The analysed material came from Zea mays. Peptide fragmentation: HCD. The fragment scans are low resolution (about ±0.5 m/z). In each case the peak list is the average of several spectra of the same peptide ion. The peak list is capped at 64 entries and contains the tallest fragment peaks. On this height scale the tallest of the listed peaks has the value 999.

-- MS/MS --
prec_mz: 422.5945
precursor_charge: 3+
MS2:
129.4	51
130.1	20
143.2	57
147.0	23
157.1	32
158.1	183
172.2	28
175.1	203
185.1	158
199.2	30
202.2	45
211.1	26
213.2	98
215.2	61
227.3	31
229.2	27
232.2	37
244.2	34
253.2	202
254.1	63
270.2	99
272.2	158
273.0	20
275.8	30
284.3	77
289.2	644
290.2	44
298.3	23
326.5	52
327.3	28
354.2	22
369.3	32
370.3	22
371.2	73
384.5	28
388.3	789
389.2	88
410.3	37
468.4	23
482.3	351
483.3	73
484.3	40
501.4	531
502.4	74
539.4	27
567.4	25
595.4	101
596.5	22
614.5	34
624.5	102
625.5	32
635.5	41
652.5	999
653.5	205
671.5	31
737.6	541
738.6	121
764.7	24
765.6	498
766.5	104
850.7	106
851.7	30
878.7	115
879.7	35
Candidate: LRPDLGILVGGR
Confidence: 99%
PTMs: none; Calculated monoisotopic mass: 1264.7616 Da; Share of listed intensity explained: 73%; Cleavages seen: 9 of 11; Order taken from the database: L1-R2, P3-D4
Annotated peaks:
  652.5 b6
  388.3 y4
  289.2 y3
  501.4 y5
  765.6 b7
  482.3 b4
  653.5 b6 M+1
  175.1 y1
  253.2 b2-NH3
  158.1 y1-NH3
  272.2 y3-NH3
  878.7 b8
  766.5 b7 M+1
  624.5 a6
  595.4 b5
  270.2 b2
  389.2 y4 M+1
  502.4 y5 M+1
  371.2 y4-NH3
  483.3 b4 M+1
  215.2 y2-NH3
  232.2 y2
  879.7 b8 M+1
  614.5 y6
  157.1 y1-H2O
  671.5 y7
  596.5 b5 M+1